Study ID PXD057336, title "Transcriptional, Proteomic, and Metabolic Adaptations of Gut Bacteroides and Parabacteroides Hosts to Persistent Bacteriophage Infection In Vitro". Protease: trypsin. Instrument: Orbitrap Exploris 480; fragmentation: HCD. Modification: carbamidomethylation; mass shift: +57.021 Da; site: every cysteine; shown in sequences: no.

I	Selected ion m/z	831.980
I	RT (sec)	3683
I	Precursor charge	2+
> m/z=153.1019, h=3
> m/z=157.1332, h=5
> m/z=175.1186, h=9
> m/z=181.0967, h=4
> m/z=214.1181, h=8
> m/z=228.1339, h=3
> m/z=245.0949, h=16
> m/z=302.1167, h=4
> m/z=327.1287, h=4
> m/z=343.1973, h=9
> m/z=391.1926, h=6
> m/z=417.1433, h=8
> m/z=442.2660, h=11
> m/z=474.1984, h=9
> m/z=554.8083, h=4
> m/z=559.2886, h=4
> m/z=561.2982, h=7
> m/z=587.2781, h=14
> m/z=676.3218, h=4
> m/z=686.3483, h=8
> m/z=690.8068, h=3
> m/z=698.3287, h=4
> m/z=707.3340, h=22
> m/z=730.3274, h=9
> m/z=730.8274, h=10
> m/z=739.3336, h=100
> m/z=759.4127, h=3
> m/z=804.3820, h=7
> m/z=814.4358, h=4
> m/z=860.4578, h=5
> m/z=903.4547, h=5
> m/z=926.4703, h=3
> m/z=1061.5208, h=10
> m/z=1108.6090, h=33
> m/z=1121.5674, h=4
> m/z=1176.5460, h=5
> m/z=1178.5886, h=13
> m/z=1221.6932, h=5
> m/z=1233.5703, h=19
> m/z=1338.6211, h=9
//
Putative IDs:
- TIQVIPHITDEIKR | strong
Chemical formula: C74H127N21O22 | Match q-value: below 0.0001 | Neutral mass: 1661.945 Da | Residues whose order the peaks leave open: T1-Q3, P6-K13
Peaks accounted for: 1108.6090 y9; 442.2660 b4; 175.1186 y1; 343.1973 b3; 1221.6932 y10; 554.8083 y9++
Likely interfering peptide: VNLCGGGFTGQSQALR (2+), giving 214.1181 b2; 759.4127 y7; 860.4578 y8; 1121.5674 y11; 1178.5886 y12; 1338.6211 y13